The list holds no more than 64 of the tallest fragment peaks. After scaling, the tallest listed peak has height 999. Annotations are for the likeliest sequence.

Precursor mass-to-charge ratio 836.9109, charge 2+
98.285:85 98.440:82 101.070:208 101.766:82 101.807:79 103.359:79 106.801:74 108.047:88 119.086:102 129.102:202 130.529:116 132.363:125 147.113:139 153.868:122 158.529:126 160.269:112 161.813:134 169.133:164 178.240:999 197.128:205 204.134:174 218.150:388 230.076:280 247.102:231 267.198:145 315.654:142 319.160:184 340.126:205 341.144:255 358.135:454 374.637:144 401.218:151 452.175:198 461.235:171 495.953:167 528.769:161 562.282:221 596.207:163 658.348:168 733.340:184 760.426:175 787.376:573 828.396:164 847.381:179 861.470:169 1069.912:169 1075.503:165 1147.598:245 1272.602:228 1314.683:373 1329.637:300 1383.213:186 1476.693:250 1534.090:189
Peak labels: 129.102 [y1-H2O+] | 147.113 [y1+] | 169.133 [a2+] | 197.128 [b2+] | 218.150 [y2+] | 401.218 [b4+] | 733.340 [y7+] | 787.376 [y15++] | 828.396 [precursor-NH3++] | 847.381 [y8+] | 1272.602 [y12+] | 1329.637 [y13+] | 1476.693 [y14+]
Suggested sequence: VPFGPTNLNGEVDDAK (prob. 99%)
Modifications: none | Mass error: -1.9 ppm | Share of listed intensity explained: 29% | Bond coverage: 8 of 15 | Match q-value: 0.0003

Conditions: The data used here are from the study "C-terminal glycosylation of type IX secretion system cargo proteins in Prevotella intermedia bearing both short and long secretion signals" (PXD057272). Species of origin: Prevotella intermedia ATCC 25611 = DSM 20706. Sample details: strain: ATCC 25611; medium: brain-heart infusion and tryptic soy broth with hemin, vitamin K and cysteine; time: 24 h growth. Enzyme used for proteolysis: trypsin. Instrument = Orbitrap Fusion Lumos; fragmentation = HCD.